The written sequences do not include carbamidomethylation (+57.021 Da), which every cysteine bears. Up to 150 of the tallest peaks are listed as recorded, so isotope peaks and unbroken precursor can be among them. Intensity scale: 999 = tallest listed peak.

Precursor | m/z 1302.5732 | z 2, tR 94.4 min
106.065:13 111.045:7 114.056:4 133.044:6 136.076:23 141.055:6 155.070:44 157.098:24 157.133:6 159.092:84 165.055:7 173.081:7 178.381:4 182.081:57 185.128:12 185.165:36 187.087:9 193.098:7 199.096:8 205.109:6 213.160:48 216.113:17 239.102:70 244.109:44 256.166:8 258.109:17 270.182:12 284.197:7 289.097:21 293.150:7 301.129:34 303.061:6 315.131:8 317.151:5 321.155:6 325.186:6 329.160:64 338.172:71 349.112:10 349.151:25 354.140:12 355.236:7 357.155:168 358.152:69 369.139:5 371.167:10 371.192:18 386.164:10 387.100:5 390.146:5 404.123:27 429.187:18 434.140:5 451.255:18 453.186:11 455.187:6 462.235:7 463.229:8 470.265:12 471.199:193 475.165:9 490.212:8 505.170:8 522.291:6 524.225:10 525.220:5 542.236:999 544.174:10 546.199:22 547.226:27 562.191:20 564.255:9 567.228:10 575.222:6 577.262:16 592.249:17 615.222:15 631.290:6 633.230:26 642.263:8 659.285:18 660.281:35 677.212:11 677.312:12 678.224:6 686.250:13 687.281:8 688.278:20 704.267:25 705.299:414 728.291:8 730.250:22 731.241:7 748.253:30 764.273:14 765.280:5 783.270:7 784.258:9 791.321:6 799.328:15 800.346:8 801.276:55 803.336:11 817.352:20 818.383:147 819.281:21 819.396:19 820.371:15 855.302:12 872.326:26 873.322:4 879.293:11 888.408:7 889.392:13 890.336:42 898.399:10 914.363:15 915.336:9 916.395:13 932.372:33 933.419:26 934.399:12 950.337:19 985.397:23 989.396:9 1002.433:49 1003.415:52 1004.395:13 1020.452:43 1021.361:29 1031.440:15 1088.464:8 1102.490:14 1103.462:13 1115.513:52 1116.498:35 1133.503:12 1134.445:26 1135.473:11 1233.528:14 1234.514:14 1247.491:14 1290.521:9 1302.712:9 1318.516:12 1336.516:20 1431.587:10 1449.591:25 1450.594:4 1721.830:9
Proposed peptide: [+42.0106]-AGWNAYIDSLMADGTCQDAAIVGY - good
Modified residues: acetylation on the N-terminus; Formula: C113H166N28O39S2; Share of listed intensity explained: 69%; Bond coverage: 13 of 23; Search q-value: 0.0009; Source protein: Profilin-1 (Pfn1, P62962); Precursor neutral mass: 2603.132 Da; Residues the ladder does not order: G2-W3, L10-A19
Assigned peaks:
114.056  b1
133.044  imm. C(cam)
136.076  imm. Y
157.098  VG internal
157.133  AI-CO internal
159.092  imm. W
182.081  y1
185.128  AI internal
185.165  IV-CO internal
213.160  IV internal
216.113  GW-CO internal
239.102  y2
244.109  GW internal
256.166  AAI internal
258.109  DAA internal
270.182  IVG internal
284.197  AIV internal
289.097  CQ internal
301.129  WN internal
315.131  QDA internal
329.160  a3
338.172  y3
349.151  NAY internal
355.236  AAIV internal
357.155  b3
358.152  GWN internal
371.192  DAAI internal
386.164  QDAA internal
390.146  TCQ internal
404.123  CQD internal
429.187  GWNA internal
451.255  y4
453.186  b4-H2O
462.235  NAYI internal
471.199  b4
505.170  TCQD internal
522.291  y5
524.225  b5-H2O
542.236  b5
688.278  b6-NH3
705.299  b6
818.383  b7
933.419  b8
1002.433  b9-H2O
1003.415  b9-NH3
1020.452  b9
1115.513  b10-H2O
1116.498  b10-NH3

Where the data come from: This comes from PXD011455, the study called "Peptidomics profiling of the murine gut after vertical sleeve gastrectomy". The sample originates from Mus musculus. The study asks whether raised plasma GLP-1 and PYY after bariatric surgery come from changes in gut hormone production. Peptides were profiled in stomach, intestinal regions and pancreas of mice after vertical sleeve gastrectomy or sham surgery. Experimental condition: extract: 80% acetonitrile supernatant, HLB solid phase extraction, reduced and alkylated peptides. Data were acquired on peptides that had not been treated with a protease. Instrument used: Q Exactive.